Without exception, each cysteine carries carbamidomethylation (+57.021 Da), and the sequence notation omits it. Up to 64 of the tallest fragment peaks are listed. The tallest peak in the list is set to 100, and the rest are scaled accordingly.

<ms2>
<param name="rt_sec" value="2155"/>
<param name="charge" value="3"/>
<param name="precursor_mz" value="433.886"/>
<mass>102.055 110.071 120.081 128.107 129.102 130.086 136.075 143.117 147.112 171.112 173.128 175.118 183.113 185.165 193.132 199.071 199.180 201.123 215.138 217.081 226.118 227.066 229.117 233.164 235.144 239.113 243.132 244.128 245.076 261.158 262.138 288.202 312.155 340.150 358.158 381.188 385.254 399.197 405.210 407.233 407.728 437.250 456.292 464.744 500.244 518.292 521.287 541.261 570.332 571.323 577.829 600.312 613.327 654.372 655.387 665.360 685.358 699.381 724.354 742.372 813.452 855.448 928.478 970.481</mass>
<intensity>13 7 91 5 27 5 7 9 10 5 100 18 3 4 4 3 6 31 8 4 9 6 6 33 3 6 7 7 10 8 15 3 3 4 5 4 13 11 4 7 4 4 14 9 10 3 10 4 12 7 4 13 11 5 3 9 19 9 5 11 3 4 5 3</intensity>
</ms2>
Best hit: SLEDLQ[Deamidated]LTHN[Deamidated]K [0.99]
Modified residues: deamidation on Q6 and deamidation on N10 | Chemical formula: C55H90N14O22 | Calculated mass: 1298.6354 Da | Bond coverage: 9 of 10 | Organism: Homo sapiens | Precursor neutral mass: 1298.636 Da
Labelled peaks: 102.06 is imm. E | 110.07 is imm. H | 129.10 is y1-H2O | 130.09 is y1-NH3 | 147.11 is y1 | 173.13 is a2 | 183.11 is b2-H2O | 201.12 is b2 | 244.13 is y2-H2O | 262.14 is y2 | 312.16 is b3-H2O | 340.15 is LED-H2O internal | 358.16 is LED internal | 381.19 is y3-H2O | 399.20 is y3 | 500.24 is y4 | 541.26 is y9-H2O^2 | 613.33 is y5 | 724.35 is y6-H2O | 742.37 is y6 | 855.45 is y7 | 970.48 is y8

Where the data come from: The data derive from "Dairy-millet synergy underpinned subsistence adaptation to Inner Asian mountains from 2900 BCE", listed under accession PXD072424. The sample derives from Homo sapiens. Conditions of this sample: material: dental calculus; extract: EDTA demineralization, FASP tryptic digest. Proteins were subjected to digestion with trypsin. What were the spectra measured on? Q Exactive HF.